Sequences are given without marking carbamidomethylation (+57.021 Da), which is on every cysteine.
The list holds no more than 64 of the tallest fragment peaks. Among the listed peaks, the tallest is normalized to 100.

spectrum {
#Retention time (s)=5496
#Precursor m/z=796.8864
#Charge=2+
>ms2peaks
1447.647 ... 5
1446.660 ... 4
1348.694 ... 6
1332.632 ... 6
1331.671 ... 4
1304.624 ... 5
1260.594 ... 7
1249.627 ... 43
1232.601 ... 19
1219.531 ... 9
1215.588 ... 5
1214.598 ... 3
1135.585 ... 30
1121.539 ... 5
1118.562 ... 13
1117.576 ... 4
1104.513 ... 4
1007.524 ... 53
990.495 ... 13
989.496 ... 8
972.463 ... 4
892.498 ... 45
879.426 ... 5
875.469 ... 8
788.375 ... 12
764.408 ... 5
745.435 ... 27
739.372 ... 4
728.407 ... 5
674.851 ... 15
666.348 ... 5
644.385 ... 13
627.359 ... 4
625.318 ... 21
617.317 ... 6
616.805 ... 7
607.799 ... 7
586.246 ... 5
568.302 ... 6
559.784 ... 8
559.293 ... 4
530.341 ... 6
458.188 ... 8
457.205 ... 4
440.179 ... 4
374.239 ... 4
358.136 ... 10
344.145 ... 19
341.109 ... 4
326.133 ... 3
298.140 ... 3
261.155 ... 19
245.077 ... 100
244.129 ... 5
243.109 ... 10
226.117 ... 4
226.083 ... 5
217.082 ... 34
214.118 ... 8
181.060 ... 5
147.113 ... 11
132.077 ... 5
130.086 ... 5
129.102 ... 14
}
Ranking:
- DEVNQDFTNRINK: secure
PTMs: none
Calculated monoisotopic mass: 1591.7590 Da
Precursor mass error: -0.5 ppm
Share of listed intensity explained: 86%
Backbone bonds with an ion: 12 of 12
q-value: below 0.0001
Protein match: Fibrinogen alpha chain (FGA, P02671)
Location: 75-87
Protein's organism: Homo sapiens
Neutral mass: 1591.758 Da
Peptide ends: one end was not made by the enzyme
Order not fixed by the main ion series: none
Explained peaks: 129.102: y1-H2O+, 130.086: y1-NH3+, 147.113: y1+, 214.118: int VN, 217.082: a2+, 243.109: int NQ, 244.129: y2-NH3+, 245.077: b2+, 261.155: y2+, 326.133: b3-H2O+, 344.145: b3+, 358.136: int NQD, 374.239: y3+, 440.179: b4-H2O+, 457.205: int VNQD, 458.188: b4+, 530.341: y4+, 559.293: y9-H2O++, 559.784: y9-NH3++, 568.302: y9++, 586.246: b5+, 616.805: y10-NH3++, 625.318: y10++, 627.359: y5-NH3+, 644.385: y5+, 674.851: y11++, 728.407: y6-NH3+, 739.372: y12++, 745.435: y6+, 788.375: p-NH3++, 875.469: y7-NH3+, 892.498: y7+, 990.495: y8-NH3+, 1007.524: y8+, 1117.576: y9-H2O+, 1118.562: y9-NH3+, 1135.585: y9+, 1219.531: b10+, 1232.601: y10-NH3+, 1249.627: y10+, 1331.671: y11-NH3+, 1348.694: y11+, 1446.660: b12+

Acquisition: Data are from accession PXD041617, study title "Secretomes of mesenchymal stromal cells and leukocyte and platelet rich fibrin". The origin of the sample is Homo sapiens. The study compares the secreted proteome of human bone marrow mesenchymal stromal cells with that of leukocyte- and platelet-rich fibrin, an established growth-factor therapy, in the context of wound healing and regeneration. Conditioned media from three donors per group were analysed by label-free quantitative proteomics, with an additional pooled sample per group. Conditions of this sample: material: L-PRF conditioned medium; extract: conditioned medium, 3 kDa ultrafiltration. Digestion enzyme: trypsin. Instrument: LTQ Orbitrap Elite, HCD.